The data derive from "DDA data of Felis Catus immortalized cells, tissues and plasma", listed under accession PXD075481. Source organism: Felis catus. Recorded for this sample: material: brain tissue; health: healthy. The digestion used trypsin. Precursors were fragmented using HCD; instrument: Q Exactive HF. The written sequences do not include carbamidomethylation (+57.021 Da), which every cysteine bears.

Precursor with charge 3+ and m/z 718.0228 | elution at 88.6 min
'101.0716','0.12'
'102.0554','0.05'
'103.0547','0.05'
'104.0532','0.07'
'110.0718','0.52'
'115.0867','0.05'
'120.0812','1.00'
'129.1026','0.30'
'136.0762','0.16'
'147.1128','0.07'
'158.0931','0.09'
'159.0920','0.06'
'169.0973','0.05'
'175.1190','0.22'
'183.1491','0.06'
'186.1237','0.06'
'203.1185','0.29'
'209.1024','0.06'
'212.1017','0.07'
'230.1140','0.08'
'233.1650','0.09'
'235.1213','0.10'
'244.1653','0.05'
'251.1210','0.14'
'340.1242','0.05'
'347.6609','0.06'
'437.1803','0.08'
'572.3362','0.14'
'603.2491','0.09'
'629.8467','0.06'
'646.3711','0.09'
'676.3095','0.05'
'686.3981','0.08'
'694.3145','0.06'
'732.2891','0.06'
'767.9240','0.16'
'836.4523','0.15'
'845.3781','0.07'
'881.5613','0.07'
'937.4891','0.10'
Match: FMSDHYLDVLREPAVFGR [0.90]
Molecular formula: C98H146N26O27S
Calculated mass: 2151.0571 Da
Intensity explained: 61%
Source protein: BTB domain-containing protein (KBTBD11, A0ABI7VX12)
Location: 313-330
Organism: Felis catus
Observed mass: 2151.047 Da
Order taken from the database: F1-M2, S3-D4, V9-E12, P13-G17
Assignments: 102.0554: imm(E) | 104.0532: imm(M) | 110.0718: imm(H) | 120.0812: imm(F) | 136.0762: imm(Y) | 158.0931: y(1)-NH3 | 169.0973: PA internal | 175.1190: y(1) | 251.1210: a(2) | 340.1242: SDH internal | 572.3362: y(10)(2+) | 629.8467: y(11)(2+) | 646.3711: y(6) | 686.3981: y(12)(2+) | 767.9240: y(13)(2+) | 836.4523: y(14)(2+) | 937.4891: y(16)(2+)